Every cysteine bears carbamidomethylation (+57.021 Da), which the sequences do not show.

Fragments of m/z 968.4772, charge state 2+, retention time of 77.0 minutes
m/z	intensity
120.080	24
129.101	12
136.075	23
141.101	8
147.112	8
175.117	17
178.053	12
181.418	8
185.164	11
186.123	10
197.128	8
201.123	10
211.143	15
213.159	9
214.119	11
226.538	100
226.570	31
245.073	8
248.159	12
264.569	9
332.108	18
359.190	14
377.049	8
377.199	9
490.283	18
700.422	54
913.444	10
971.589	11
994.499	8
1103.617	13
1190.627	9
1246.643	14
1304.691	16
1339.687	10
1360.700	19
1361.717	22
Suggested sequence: LSDDMGAGSMTGLPIIETK, 0.90
Elemental formula: C81H138N20O30S2; Calculated monoisotopic mass: 1934.9329 Da; Mass error: +3.6 ppm; Matched intensity: 24%; Cleavages seen: 7 of 18; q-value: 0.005; Neutral mass: 1934.940 Da
Matched peaks:
120.080	24	?
129.101	12	y1-H2O
136.075	23	?
141.101	8	?
147.112	8	y1
175.117	17	?
178.053	12	?
181.418	8	?
185.164	11	?
186.123	10	?
197.128	8	?
201.123	10	b2
211.143	15	?
213.159	9	?
214.119	11	?
226.538	100	?
226.570	31	?
245.073	8	?
248.159	12	y2
264.569	9	?
332.108	18	?
359.190	14	y3-H2O
377.049	8	?
377.199	9	y3
490.283	18	y4
700.422	54	y6
913.444	10	?
971.589	11	y9
994.499	8	?
1103.617	13	?
1190.627	9	?
1246.643	14	?
1304.691	16	?
1339.687	10	?
1360.700	19	?
1361.717	22	?

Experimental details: Experimental condition: material: tomb wall material. Protein digestion was performed with trypsin. The instrument in this experiment was Orbitrap Exploris 480.